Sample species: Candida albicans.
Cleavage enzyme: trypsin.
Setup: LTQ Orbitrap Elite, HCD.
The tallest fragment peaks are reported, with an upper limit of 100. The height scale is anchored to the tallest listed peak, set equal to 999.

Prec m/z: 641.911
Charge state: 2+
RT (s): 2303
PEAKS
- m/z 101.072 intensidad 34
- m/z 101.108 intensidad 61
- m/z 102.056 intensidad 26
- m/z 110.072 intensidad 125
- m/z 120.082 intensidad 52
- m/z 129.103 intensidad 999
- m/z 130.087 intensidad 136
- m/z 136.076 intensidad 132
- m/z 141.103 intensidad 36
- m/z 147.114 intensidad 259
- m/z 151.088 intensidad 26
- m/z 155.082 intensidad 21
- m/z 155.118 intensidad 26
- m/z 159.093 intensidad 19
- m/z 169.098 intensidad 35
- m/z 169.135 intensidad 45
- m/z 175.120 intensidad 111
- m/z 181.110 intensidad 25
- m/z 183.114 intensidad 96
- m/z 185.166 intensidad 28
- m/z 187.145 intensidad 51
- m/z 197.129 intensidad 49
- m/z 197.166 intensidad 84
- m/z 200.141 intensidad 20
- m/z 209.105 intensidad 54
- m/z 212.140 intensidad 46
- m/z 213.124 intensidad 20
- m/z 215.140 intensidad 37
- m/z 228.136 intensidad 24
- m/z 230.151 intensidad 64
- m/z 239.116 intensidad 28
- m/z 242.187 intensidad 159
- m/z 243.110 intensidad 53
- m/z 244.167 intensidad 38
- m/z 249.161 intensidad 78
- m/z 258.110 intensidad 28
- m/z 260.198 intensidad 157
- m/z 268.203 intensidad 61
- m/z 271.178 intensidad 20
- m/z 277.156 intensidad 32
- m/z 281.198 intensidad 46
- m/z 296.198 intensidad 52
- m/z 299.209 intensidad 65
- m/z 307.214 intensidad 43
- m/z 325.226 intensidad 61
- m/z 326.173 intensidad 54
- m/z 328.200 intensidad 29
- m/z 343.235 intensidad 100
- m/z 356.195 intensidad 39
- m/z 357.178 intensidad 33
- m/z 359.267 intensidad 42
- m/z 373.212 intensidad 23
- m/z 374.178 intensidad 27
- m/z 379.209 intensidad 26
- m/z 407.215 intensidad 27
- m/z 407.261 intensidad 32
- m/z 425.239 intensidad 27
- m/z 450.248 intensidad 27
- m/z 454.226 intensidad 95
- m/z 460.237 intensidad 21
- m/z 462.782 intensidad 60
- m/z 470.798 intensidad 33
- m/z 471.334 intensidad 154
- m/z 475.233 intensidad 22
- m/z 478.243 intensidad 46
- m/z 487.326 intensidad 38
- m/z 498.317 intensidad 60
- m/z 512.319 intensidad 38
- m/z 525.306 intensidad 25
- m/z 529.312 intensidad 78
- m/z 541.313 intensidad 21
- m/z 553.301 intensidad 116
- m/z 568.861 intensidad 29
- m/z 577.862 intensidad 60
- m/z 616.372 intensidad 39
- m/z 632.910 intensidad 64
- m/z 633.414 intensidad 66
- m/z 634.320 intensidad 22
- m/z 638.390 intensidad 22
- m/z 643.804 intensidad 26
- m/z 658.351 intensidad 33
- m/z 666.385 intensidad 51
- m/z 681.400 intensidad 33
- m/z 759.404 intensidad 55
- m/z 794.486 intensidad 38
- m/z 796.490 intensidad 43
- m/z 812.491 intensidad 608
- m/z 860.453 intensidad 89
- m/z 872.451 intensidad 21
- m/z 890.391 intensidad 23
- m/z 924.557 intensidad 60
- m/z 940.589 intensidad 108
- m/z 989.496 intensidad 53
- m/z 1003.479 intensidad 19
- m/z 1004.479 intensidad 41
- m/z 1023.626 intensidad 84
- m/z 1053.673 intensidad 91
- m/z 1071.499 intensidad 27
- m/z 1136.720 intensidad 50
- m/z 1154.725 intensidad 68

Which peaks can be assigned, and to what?
- 147.11: y1 +K
- 260.20: y2 +L
- 359.27: y3 +V
- 487.33: y4 +Q
- 616.37: y5 +E
- 812.49: y7 +PV
- 940.59: y8 +K
- 470.80: y8^2
- 1053.67: y9 +L
- 1154.73: y10 +T
- 577.86: y10^2
- 230.15: b2 +KT
- 343.24: b3 +L
- 471.33: b4 +K
- 796.49: b7 +PVE
- 924.56: b8 +Q
- 462.78: b8^2
- 1023.63: b9 +V
- 512.32: b9^2
- 1136.72: b10 +L
- 568.86: b10^2
- 129.10: y1-18
- 130.09: y1-17
- 242.19: y2-18
- 794.49: y7-18
- 212.14: b2-18
- 213.12: b2-17
- 325.23: b3-18
- 101.11: a1
- 632.91: parent-18^2
- 326.17: int. PVE
- 357.18: int. VEQ
- 553.30: int. PVEQV
- 666.39: int. PVEQVL
- 101.07: Imm-Q
- 102.06: Imm-E
- 633.41: parent-18^2 isotope

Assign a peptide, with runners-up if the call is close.
#1 KTLKPVEQVLK, 0.99